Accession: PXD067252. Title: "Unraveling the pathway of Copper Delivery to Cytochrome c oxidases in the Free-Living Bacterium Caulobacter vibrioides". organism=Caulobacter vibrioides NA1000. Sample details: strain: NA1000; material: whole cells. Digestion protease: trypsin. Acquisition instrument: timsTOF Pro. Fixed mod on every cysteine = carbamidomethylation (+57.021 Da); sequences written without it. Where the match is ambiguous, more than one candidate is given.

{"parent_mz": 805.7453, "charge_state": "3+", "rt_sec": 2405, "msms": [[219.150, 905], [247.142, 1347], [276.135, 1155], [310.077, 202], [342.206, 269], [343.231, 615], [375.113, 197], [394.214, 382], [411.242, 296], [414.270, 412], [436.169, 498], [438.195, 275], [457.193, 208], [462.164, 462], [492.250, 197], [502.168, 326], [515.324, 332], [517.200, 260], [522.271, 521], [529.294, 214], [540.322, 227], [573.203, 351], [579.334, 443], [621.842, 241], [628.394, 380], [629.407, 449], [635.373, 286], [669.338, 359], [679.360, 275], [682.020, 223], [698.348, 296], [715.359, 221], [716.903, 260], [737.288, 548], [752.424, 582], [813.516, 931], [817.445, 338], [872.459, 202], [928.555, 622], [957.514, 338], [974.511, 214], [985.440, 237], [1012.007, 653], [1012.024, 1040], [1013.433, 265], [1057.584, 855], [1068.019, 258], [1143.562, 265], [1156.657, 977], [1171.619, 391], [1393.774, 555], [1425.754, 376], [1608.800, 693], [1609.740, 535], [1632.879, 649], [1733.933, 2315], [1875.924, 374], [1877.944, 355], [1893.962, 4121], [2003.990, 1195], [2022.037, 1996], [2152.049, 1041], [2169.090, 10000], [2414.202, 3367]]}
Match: FVFQCTEAYLVEDGKITAPVK [99%]
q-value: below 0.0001
Source protein: Zn-dependent protease TldD (CCNA_03522, A0A0H3CDI5)
Organism: Caulobacter vibrioides
Measured neutral mass: 2414.214 Da
Residues whose order the peaks leave open: F1-V2, G14-K15, P19-K21
What each peak is: y3 = 343.231, y4 = 414.270, y5 = 515.324, y6 = 628.394, y8 = 813.516, y9 = 928.555, y10 = 1057.584, y10++ = 529.294, y11 = 1156.657, y12++ = 635.373, y13++ = 716.903, y14++ = 752.424, y15 = 1632.879, y16 = 1733.933, y17 = 1893.962, y18 = 2022.037, y19 = 2169.090, b2 = 247.142, b3 = 394.214, b4 = 522.271, y17-H2O = 1875.924, y18-H2O = 2003.990, b19-H2O = 2152.049, a2 = 219.150, internal FQ = 276.135, internal CTEA = 462.164